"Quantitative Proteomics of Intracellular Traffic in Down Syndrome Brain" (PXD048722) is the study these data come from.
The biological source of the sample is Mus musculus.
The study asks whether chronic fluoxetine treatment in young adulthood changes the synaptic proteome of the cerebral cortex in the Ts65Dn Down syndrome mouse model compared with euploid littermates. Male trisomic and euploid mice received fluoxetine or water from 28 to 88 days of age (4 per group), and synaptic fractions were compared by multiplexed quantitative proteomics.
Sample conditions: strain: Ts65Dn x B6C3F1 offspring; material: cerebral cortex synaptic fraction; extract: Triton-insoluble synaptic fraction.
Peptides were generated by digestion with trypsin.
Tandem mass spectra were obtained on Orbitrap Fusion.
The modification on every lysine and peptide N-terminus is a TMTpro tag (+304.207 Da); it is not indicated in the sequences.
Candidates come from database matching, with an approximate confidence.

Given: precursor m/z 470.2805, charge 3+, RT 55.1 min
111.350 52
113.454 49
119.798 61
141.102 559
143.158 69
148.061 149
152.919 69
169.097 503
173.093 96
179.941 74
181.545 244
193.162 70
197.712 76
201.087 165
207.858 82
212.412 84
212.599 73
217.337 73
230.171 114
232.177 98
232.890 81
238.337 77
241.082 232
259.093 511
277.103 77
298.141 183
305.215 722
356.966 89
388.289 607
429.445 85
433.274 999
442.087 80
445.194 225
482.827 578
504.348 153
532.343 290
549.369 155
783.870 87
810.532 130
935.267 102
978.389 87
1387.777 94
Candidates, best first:
- QVKPAEE - confident
Modified residues: only the fixed ones; Molecular formula: C50[13C]14H107N11[15N]4O19; Precursor mass error: -1.6 ppm; Bond coverage: 5 of 6; Precursor neutral mass: 1407.820 Da
Fragment assignments: 148.061 (y1); 259.093 (y2-18); 277.103 (y2); 298.141 (internal PAE); 305.215 (cleaved tag); 433.274 (b1); 445.194 (y4); 482.827 (b3^2); 504.348 (a2); 532.343 (b2)